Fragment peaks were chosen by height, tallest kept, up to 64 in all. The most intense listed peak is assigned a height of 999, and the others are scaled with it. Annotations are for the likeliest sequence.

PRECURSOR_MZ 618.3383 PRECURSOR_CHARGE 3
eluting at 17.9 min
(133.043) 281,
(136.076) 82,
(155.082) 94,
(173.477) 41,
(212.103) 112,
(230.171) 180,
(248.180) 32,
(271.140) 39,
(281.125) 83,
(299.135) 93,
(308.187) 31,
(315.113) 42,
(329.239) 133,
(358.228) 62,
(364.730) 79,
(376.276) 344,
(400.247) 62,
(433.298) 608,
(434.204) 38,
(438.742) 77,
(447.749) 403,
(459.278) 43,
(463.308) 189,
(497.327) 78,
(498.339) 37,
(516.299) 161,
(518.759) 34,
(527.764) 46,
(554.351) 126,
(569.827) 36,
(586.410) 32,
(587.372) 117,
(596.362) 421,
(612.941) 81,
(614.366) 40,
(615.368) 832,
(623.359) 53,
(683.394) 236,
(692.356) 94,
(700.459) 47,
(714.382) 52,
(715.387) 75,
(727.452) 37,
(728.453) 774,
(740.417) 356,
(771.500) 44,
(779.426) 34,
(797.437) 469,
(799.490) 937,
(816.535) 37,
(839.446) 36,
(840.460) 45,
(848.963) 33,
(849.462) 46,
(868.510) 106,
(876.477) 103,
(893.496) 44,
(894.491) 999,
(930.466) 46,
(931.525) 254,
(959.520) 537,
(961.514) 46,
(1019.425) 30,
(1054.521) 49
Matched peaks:
376.276 → y_1+
433.298 → y_2+
596.362 → y_3+
683.394 → y_4+
740.417 → y_5+
797.437 → y_6+
894.491 → y_7+
447.749 → y_7++
1054.521 → y_8+
527.764 → y_8++
358.228 → b_1+
459.278 → b_2+
516.299 → b_3+
615.368 → b_4+
728.453 → b_5+
799.490 → b_6+
959.520 → b_7+
779.426 → y_6-H2O+
876.477 → y_7-H2O+
438.742 → y_7-H2O++
518.759 → y_8-H2O++
587.372 → a_4+
700.459 → a_5+
771.500 → a_6+
931.525 → a_7+
155.082 → int. PG
212.103 → int. PGG
299.135 → int. PGGS
315.113 → int. C[Carbamidomethyl]PG
133.043 → Imm-C(cam)
136.076 → Imm-Y
230.171 → cleaved tag
Sequence: [TMT6plex]-QTGVLAC[Carbamidomethyl]PGGSYGK[TMT6plex]
Probability correct: 0.99
Mods: a TMT 6/10/11-plex tag on the N-terminus, carbamidomethylation on C7 and a TMT 6/10/11-plex tag on K14
Elemental formula: C75[13C]8H135N19[15N]2O24S
Theoretical neutral mass: 1851.9919 Da
Mass error: +0.7 ppm
Intensity explained: 82%
Bonds covered: 13 of 13
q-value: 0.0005
Protein's organism: Chlamydomonas reinhardtii
Precursor neutral mass: 1851.993 Da
Stretches of unproven order: none

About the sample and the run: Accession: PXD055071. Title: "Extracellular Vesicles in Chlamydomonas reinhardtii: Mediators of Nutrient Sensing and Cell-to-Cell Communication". Source organism: Chlamydomonas reinhardtii. The study examines extracellular vesicles released by the green microalga Chlamydomonas reinhardtii at different growth stages and under nitrogen depletion. EV proteomes were compared across logarithmic growth, nitrogen depletion and plateau (stationary) stage cultures, each in triplicate. Digestion protease: trypsin. Acquisition details: instrument Orbitrap Fusion, fragmentation HCD.